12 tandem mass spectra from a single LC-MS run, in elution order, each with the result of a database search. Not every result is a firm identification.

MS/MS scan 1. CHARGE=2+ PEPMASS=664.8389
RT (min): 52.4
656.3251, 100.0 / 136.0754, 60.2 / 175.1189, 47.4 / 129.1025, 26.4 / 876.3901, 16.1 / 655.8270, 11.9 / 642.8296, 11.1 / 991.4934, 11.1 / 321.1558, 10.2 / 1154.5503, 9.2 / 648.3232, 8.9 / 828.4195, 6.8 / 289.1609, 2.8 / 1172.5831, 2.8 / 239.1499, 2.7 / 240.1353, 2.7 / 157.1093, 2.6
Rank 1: RASGNQTLYYR
Certainty: probable
Observed mass: 1327.663 Da
Peak assignments:
m/z 656.3251: precursor-NH3^2
m/z 136.0754: Imm-Y
m/z 175.1189: y1
m/z 655.8270: precursor-H2O^2
m/z 991.4934: b9
m/z 321.1558: y2-NH3
m/z 1154.5503: b10
m/z 828.4195: b8
m/z 1172.5831: y10
m/z 157.1093: y1-H2O

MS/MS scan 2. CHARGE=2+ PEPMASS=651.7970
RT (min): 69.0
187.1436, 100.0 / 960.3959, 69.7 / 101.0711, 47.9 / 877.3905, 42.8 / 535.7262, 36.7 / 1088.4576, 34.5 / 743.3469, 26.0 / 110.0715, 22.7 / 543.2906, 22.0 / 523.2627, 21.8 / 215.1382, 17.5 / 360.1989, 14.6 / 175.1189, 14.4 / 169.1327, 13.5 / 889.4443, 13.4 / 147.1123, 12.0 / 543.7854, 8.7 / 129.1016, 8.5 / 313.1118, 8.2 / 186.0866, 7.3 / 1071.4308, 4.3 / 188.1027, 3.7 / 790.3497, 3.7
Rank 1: TLQGC[Carbamidomethyl]GYYGGAR
Certainty: secure
Observed mass: 1301.579 Da
Peak assignments:
m/z 187.1436: a2
m/z 960.3959: y9
m/z 101.0711: Imm-Q
m/z 1088.4576: y10
m/z 743.3469: y7
m/z 523.2627: y5
m/z 215.1382: b2
m/z 360.1989: y4
m/z 175.1189: y1
m/z 186.0866: int(QG)
m/z 1071.4308: y10-NH3

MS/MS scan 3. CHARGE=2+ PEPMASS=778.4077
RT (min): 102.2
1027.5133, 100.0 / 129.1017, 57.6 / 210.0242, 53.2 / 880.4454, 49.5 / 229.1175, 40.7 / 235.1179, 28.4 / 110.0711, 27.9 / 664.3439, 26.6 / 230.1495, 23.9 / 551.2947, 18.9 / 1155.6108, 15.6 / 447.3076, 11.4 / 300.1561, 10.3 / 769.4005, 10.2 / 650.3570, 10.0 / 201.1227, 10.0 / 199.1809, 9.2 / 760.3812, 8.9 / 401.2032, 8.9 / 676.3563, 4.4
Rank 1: VEATKFTEVGYVGR
Certainty: secure
Observed mass: 1554.801 Da
Peak assignments:
m/z 1027.5133: y9
m/z 880.4454: y8
m/z 229.1175: b2
m/z 664.3439: y12^2
m/z 230.1495: int(TK)
m/z 551.2947: y5
m/z 1155.6108: y10
m/z 300.1561: b3
m/z 769.4005: precursor-H2O^2
m/z 650.3570: y6
m/z 201.1227: a2
m/z 760.3812: b7-NH3
m/z 401.2032: b4
m/z 676.3563: b6

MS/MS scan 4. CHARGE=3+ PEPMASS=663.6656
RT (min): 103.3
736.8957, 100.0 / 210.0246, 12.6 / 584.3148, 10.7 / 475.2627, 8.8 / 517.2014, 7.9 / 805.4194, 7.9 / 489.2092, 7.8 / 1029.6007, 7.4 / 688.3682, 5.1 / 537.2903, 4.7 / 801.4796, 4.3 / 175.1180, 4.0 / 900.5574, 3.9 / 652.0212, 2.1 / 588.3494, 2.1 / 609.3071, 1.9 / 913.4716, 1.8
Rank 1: YSEHPPREEYLLTAAGR
Certainty: probable
Observed mass: 1987.975 Da
Peak assignments:
m/z 736.8957: y13^2
m/z 475.2627: y5
m/z 517.2014: b4
m/z 805.4194: y14^2
m/z 489.2092: a4
m/z 688.3682: y12^2
m/z 175.1180: y1
m/z 588.3494: y6
m/z 609.3071: y16^3
m/z 913.4716: y16^2

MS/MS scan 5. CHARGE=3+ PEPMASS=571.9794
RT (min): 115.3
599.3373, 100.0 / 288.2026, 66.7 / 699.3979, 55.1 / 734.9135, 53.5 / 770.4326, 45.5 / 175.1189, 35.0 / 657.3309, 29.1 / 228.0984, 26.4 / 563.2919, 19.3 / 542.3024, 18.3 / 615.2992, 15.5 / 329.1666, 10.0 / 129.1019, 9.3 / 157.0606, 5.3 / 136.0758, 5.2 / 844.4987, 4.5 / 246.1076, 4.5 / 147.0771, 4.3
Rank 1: SSAASIPLNIEAQTRR
Certainty: probable
Observed mass: 1712.916 Da
Peak assignments:
m/z 599.3373: y10^2
m/z 699.3979: y12^2
m/z 734.9135: y13^2
m/z 770.4326: y14^2
m/z 175.1189: y1
m/z 228.0984: b3-H2O
m/z 542.3024: y9-NH3^2
m/z 157.0606: b2-H2O
m/z 246.1076: b3
m/z 147.0771: a2

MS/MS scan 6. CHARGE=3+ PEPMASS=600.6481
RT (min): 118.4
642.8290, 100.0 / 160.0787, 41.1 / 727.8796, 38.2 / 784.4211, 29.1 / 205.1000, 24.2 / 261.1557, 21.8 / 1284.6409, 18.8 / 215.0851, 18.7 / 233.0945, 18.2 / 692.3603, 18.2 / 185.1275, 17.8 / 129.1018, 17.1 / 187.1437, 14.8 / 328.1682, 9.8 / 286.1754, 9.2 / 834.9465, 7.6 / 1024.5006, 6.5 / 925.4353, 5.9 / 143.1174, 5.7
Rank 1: MTIAVPAERVENEVNK
Certainty: probable
Observed mass: 1798.922 Da
Peak assignments:
m/z 642.8290: y11^2
m/z 727.8796: y13^2
m/z 784.4211: y14^2
m/z 205.1000: a2
m/z 261.1557: y2
m/z 1284.6409: y11
m/z 215.0851: b2-H2O
m/z 233.0945: b2
m/z 692.3603: y12^2
m/z 185.1275: int(IA)
m/z 129.1018: y1-H2O
m/z 328.1682: b3-H2O
m/z 286.1754: int(TIA)
m/z 834.9465: y15^2

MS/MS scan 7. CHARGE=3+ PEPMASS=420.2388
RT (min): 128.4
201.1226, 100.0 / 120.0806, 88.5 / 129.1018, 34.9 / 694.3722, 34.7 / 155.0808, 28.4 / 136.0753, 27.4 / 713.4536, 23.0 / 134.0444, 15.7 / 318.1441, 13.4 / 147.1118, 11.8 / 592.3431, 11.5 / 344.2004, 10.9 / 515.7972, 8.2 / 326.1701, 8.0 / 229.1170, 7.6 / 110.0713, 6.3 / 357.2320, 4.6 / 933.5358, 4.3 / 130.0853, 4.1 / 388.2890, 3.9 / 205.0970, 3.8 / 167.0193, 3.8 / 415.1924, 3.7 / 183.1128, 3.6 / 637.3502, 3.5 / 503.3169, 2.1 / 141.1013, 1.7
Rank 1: DLPGYPLDLKK
Certainty: secure
Observed mass: 1257.695 Da
Peak assignments:
m/z 201.1226: a2
m/z 129.1018: y1-H2O
m/z 155.0808: int(PG)
m/z 136.0753: Imm-Y
m/z 713.4536: y6
m/z 318.1441: int(PGY)
m/z 147.1118: y1
m/z 344.2004: y9^3
m/z 515.7972: y9^2
m/z 326.1701: b3
m/z 229.1170: b2
m/z 357.2320: y6^2
m/z 933.5358: y8
m/z 130.0853: y1-NH3
m/z 388.2890: y3
m/z 415.1924: int(PGYP)
m/z 503.3169: y4

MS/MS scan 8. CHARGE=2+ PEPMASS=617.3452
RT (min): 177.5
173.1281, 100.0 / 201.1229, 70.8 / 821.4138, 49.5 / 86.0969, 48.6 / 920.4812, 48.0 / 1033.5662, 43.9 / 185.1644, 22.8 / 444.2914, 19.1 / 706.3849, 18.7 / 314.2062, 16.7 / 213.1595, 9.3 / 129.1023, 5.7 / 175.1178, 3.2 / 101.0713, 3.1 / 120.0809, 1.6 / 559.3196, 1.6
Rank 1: TVIVDFDVGLR
Certainty: secure
Observed mass: 1232.676 Da
Peak assignments:
m/z 173.1281: a2
m/z 201.1229: b2
m/z 821.4138: y7
m/z 86.0969: Imm-L/I
m/z 920.4812: y8
m/z 1033.5662: y9
m/z 185.1644: int(VI-CO)
m/z 444.2914: y4
m/z 706.3849: y6
m/z 314.2062: b3
m/z 213.1595: int(VI)
m/z 175.1178: y1
m/z 120.0809: Imm-F
m/z 559.3196: y5

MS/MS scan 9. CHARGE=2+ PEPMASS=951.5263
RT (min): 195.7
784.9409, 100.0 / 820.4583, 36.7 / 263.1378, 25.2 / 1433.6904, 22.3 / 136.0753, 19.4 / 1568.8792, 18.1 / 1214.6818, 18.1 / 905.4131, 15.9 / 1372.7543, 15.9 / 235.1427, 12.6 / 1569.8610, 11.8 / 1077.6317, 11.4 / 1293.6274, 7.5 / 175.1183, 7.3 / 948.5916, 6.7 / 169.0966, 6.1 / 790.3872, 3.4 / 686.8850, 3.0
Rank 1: VYAPVGTHETLLAYLVR
Certainty: probable
Observed mass: 1901.038 Da
Peak assignments:
m/z 784.9409: y14^2
m/z 820.4583: y15^2
m/z 263.1378: b2
m/z 136.0753: Imm-Y
m/z 1568.8792: y14
m/z 1214.6818: y10
m/z 1372.7543: y12
m/z 235.1427: a2
m/z 1077.6317: y9
m/z 175.1183: y1
m/z 948.5916: y8
m/z 169.0966: int(AP)
m/z 686.8850: y12^2

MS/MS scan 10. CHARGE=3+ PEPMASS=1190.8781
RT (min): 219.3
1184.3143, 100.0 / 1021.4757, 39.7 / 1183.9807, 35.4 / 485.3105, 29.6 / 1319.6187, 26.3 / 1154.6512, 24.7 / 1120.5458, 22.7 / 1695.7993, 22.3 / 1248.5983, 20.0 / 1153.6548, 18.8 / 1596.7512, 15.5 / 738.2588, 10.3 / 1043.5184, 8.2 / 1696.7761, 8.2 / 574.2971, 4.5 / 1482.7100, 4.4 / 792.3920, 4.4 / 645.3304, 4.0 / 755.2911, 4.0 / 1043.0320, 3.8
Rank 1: MYGNSAMPYLDGSNPYLVNYAQVNDFAAAQER picked at isotope +1
Certainty: favoured
Other candidates: MYGDSAMPYLDGSNPYLVNYAQVNDFAAAQER (outside chance)
More than one sequence is compatible with the scan.
Observed mass: 3569.612 Da (M+1 peak)
Peak assignments (best match):
m/z 1021.4757: y9
m/z 1319.6187: y12
m/z 1120.5458: y10
m/z 1695.7993: y15
m/z 1248.5983: y11
m/z 1596.7512: y14
m/z 738.2588: b7-NH3
m/z 574.2971: y5
m/z 1482.7100: y13
m/z 792.3920: y7
m/z 645.3304: y6
m/z 755.2911: b7

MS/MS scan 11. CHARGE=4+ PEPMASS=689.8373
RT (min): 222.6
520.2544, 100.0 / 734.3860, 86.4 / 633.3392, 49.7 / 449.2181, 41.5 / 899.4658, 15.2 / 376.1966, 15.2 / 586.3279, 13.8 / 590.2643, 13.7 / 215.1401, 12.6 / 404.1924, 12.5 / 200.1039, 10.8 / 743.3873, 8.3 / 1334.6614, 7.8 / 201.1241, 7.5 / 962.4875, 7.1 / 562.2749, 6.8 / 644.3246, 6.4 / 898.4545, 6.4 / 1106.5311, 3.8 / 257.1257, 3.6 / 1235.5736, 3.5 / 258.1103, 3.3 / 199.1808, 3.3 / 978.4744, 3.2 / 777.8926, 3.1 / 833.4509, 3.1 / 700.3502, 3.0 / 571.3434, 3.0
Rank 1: GAAGFWVENGEIQHAVQEVTIAGNMK
Certainty: probable
Observed mass: 2755.320 Da
Peak assignments:
m/z 520.2544: y5
m/z 734.3860: y7
m/z 633.3392: y6
m/z 449.2181: y4
m/z 376.1966: a5
m/z 590.2643: b6
m/z 215.1401: int(TI)
m/z 404.1924: b5
m/z 200.1039: b3
m/z 201.1241: int(VT)
m/z 962.4875: y9
m/z 562.2749: a6
m/z 257.1257: b4
m/z 258.1103: int(QE)
m/z 833.4509: y8

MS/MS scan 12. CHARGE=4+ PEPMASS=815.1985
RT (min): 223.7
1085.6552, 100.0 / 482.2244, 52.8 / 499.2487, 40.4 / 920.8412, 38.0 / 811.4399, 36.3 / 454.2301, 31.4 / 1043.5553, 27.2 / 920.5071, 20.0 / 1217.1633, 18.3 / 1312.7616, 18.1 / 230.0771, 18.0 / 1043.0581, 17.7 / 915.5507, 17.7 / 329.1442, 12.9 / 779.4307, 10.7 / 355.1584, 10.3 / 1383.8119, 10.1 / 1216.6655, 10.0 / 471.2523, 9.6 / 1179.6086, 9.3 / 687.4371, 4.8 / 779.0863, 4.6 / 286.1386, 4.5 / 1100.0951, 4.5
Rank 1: GLDNVILTPHIGGSTAEAQANIGLEVAEKLVK
Certainty: probable
Observed mass: 3256.765 Da
Peak assignments:
m/z 1085.6552: y10
m/z 482.2244: b5-NH3
m/z 499.2487: b5
m/z 920.8412: y27^3 M+1
m/z 811.4399: y24^3
m/z 1043.5553: b10-NH3
m/z 920.5071: y27^3
m/z 1217.1633: y24^2 M+1
m/z 1312.7616: y12
m/z 230.0771: int(DN)
m/z 1043.0581: y21^2
m/z 915.5507: y8
m/z 329.1442: int(DNV)
m/z 1383.8119: y13
m/z 1216.6655: y24^2
m/z 471.2523: a5
m/z 687.4371: y6
m/z 779.0863: y23^3
m/z 286.1386: b3

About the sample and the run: The biological material was derived from Pseudomonas putida KT2440. Experimental condition: strain: PaW85 (KT2440 isogenic); material: whole cells; genotype: wild type; medium: M9 glucose + casamino acids; time: mid-log phase. Proteolytic enzyme: trypsin. The peptides were measured on LTQ Orbitrap XL.